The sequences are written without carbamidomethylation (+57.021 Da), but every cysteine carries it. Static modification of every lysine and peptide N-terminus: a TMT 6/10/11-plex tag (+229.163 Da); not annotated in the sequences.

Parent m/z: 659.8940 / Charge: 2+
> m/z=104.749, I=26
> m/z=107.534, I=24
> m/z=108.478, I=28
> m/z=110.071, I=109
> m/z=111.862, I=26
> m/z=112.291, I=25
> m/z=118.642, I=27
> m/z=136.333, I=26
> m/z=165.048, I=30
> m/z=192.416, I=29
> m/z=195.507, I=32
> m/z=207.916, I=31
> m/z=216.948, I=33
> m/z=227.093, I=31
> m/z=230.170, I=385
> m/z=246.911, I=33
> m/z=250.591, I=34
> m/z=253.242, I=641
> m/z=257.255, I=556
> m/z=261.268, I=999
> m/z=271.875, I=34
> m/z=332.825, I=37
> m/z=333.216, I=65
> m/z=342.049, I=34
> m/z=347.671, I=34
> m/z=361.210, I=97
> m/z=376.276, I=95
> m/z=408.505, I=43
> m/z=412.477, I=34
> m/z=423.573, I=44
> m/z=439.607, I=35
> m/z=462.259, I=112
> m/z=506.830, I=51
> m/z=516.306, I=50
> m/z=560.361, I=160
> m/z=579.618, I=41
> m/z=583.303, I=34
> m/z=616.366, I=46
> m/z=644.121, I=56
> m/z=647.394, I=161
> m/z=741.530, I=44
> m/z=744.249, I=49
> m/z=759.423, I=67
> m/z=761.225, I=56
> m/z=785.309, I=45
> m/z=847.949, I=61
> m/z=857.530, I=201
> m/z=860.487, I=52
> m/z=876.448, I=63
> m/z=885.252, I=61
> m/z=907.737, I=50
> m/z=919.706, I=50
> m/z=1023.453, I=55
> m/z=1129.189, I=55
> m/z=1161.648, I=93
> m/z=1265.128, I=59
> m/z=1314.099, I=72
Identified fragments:
y1 +K: 376.276
y3 +PS: 560.361
y4 +S: 647.394
y6 +PI: 857.530
b1 +M: 361.210
b2 +T: 462.259
b5 +PIS: 759.423
a1: 333.216
intact tag: 230.170
Proposed sequence: MTPISPSK
Estimated probability: 95%
Modified residues: only the fixed ones
Formula: C53[13C]8H105N11[15N]2O16S
Calculated mass: 1317.7732 Da
Mass error: +0.2 ppm
Explained intensity: 24%
Backbone bonds with an ion: 5 of 7
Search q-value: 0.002
Precursor neutral mass: 1317.773 Da

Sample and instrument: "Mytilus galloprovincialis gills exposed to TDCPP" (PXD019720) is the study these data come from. The sample analysed here came from Mytilus galloprovincialis. The peptides result from digestion with trypsin. Instrument = LTQ Orbitrap Elite.